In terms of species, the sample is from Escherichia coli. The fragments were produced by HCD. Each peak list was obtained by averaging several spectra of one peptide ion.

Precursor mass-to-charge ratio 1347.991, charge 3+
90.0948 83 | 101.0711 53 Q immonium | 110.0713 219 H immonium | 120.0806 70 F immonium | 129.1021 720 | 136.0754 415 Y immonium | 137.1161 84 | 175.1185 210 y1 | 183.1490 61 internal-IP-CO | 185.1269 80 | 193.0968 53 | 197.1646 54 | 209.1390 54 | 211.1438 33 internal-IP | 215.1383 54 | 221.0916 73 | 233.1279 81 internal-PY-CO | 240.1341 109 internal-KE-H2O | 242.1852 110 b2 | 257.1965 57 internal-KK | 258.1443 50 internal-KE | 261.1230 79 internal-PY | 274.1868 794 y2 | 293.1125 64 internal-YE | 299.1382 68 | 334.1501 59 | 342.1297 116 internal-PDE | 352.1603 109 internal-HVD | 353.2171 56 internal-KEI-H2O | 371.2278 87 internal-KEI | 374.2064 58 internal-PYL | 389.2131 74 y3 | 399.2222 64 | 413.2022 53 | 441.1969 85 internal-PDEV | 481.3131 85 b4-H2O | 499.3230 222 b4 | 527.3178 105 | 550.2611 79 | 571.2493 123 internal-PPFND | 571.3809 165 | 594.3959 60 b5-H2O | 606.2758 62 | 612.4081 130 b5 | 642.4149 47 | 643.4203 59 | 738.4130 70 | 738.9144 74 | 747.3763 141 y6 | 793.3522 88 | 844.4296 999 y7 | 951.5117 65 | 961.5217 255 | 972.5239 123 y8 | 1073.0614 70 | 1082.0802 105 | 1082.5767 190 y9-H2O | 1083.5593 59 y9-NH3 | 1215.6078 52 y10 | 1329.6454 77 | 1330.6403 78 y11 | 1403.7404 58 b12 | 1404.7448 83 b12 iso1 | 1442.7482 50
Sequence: LKKEIPDEVHVDPYLCTYYYEIN[+0.9840]N[+0.9840]QKPPFNDVR (prob. 90%)
Mods: deamidation on N23 and deamidation on N24; Formula: C185H273N43O57S; Monoisotopic mass: 4040.9506 Da; Protein: Periplasmic oligopeptide-binding protein OppA (oppA, P23843); Position in protein: 282-314; Organism: Escherichia coli; Order not shown by the fragments: L1-K2, K3-E4, P6-D12, P13-I22, N24-Q25, P28-N30